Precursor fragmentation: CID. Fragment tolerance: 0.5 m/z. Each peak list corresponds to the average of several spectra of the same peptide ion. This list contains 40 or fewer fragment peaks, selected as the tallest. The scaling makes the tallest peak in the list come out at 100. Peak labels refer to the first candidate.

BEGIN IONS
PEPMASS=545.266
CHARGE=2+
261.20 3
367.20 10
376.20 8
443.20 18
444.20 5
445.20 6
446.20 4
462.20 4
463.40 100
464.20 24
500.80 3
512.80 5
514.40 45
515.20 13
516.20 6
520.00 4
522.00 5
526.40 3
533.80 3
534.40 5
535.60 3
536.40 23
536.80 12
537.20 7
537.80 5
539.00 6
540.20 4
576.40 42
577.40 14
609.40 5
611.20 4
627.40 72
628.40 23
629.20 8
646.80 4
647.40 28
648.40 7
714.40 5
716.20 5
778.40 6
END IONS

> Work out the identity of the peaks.
261.20 is y3 +GGK, 376.20 is y4 +D, 463.40 is y5 +S, 576.40 is y6 +L, 647.40 is y7 +A, 778.40 is y8 +M, 443.20 is b4, 514.40 is b5 +A, 627.40 is b6 +L, 714.40 is b7 +S, 445.20 is y5-H2O, 609.40 is b6-H2O, 536.40 is parent-H2O^2+, 444.20 is b4 isotope, 464.20 is y5 isotope, 577.40 is y6 isotope, 628.40 is b6 isotope, 648.40 is y7 isotope

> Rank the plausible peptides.
Q[-17.0265]SIMALSDGGK, 0.99

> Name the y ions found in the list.
y3, y4, y5, y6, y7 and y8.

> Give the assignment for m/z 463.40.
Ion: y5. m/z: 463.40. Corresponds to the last 5 residues (SDGGK), charge 1+.